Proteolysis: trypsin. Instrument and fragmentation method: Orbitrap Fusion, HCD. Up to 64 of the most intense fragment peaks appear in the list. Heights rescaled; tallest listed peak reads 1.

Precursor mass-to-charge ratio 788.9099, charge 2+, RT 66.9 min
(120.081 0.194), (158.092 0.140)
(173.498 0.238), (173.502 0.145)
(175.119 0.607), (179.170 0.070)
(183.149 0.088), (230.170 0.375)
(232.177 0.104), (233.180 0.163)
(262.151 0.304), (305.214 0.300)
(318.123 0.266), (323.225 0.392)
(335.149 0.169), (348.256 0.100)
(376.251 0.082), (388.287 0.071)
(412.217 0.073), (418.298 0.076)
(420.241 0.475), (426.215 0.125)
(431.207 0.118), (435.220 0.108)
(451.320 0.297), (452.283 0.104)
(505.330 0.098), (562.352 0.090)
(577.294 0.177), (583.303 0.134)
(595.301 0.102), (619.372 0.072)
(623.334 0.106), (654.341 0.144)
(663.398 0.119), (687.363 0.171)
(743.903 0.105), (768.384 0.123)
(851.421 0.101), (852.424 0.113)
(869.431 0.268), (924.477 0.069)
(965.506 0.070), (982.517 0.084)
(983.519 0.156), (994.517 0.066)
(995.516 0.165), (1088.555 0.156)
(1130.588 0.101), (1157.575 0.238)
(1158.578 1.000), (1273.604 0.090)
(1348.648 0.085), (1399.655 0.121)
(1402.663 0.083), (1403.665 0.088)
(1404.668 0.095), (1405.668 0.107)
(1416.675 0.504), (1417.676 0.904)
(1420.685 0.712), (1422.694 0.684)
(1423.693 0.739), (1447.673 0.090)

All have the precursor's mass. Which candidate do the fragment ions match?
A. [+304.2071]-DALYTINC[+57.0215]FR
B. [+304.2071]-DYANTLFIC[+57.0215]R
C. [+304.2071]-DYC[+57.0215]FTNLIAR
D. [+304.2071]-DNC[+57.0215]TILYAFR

Option B: [+304.2071]-DYANTLFIC[+57.0215]R.

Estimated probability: 0.99
Peak assignments: y1+ = 175.119 | y2+ = 335.149 | y4+ = 595.301 | y8+ = 994.517 | y9+ = 1157.575 | b1+ = 420.241 | b2+ = 583.303 | b3+ = 654.341 | b4+ = 768.384 | b5+ = 869.431 | b6+ = 982.517 | y1-NH3+ = 158.092 | y2-NH3+ = 318.123 | y3-NH3+ = 431.207 | y4-H2O+ = 577.294 | b5-H2O+ = 851.421 | imm(F) = 120.081 | whole tag = 305.214